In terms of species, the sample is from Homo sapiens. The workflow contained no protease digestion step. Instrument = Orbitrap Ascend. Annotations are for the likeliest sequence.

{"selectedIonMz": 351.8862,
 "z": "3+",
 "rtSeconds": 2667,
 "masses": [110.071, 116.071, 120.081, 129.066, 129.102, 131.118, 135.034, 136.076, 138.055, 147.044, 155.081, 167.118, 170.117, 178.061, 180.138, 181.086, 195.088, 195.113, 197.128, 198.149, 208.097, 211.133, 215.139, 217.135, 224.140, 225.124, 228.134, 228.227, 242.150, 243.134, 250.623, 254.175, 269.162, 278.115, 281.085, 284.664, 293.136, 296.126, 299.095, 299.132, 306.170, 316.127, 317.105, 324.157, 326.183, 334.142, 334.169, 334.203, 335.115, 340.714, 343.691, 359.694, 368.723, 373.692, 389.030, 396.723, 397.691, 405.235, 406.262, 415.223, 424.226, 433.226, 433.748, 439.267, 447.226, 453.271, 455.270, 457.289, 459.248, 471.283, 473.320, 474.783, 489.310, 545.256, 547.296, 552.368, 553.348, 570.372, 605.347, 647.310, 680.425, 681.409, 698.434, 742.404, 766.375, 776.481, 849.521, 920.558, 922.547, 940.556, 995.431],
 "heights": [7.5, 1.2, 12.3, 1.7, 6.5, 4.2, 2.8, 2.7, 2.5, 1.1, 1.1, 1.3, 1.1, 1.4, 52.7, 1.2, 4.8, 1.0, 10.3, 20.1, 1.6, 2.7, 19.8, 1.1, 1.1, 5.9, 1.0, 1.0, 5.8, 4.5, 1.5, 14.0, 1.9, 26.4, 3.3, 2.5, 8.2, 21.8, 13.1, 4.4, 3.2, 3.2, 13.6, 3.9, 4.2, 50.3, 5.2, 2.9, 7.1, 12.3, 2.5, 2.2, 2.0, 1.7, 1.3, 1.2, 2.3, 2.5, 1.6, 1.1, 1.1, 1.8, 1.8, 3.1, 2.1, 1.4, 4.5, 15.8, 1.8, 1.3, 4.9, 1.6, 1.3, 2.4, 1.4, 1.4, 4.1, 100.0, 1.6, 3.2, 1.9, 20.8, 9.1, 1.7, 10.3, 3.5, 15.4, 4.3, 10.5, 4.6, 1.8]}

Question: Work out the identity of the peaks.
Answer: [(473.32, "y4"), (570.37, "y5 +P"), (698.43, "y6 +Q"), (406.26, "y7++ +L"), (940.56, "y8 +E"), (243.13, "b2 +IE"), (922.55, "b8"), (553.35, "y5-NH3"), (681.41, "y6-NH3"), (225.12, "b2-H2O"), (215.14, "a2")]

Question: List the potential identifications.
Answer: IELQPGKRI, probability 99%